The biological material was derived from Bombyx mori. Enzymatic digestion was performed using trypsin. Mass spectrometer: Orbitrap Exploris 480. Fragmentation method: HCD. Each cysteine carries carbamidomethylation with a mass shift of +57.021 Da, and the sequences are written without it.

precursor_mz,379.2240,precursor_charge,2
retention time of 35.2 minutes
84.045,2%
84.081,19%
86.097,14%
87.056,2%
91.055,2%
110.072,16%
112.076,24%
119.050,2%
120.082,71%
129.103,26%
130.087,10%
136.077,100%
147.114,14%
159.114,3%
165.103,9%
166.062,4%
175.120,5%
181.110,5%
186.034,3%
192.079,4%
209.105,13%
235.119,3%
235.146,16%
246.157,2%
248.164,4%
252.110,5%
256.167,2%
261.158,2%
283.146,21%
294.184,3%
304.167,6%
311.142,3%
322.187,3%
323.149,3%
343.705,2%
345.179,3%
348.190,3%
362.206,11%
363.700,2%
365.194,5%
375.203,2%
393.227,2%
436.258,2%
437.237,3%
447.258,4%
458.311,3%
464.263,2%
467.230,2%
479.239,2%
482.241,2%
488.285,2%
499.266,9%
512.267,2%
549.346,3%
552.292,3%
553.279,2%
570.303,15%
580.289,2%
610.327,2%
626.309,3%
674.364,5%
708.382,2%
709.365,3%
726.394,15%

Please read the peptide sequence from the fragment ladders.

Neutral precursor mass: 756.433 Da, from m/z 379.2240 at charge 2+.

Here is the y series, read from the C-terminus and starting from water plus a proton (19.018):
y1 147.114: +128.096 = K
y2 294.184: +147.070 = F
y4 436.258: +142.074 = a gap consistent with A + A
y5 549.346: +113.088 = L/I
The last y ion falls 208.09 short of MH+, which corresponds to a gap that may be A + H (this step gives no order)

Reading from the N-terminal end, the b series starts at a proton (1.007):
b2 209.105: +208.098 = a gap that may be A + H (this step gives no order)
b3 322.187: +113.082 = L/I
b4 393.227: +71.040 = A
b5 464.263: +71.036 = A
Gap from the last b ion to MH+ - H2O: 275.17 = a gap that may be F + K (this step gives no order)

From these steps alone: [208.098]LAAFK. L = Leu or Ile.

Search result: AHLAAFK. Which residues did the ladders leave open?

208.098 = AH (calculated 208.096)
Peptide mass: 756.428 Da (calculated).

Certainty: very high, 99%
Fragment ions: [(147.11, "y(1)"), (294.18, "y(2)"), (436.26, "y(4)"), (549.35, "y(5)"), (343.71, "y(6)++"), (209.11, "b(2)"), (322.19, "b(3)"), (393.23, "b(4)"), (464.26, "b(5)"), (129.10, "y(1)-H2O"), (130.09, "y(1)-NH3"), (348.19, "y(3)-NH3"), (181.11, "a(2)"), (256.17, "internal LAA"), (84.08, "K-NH3 immonium"), (86.10, "L/I immonium"), (110.07, "H immonium"), (120.08, "F immonium")]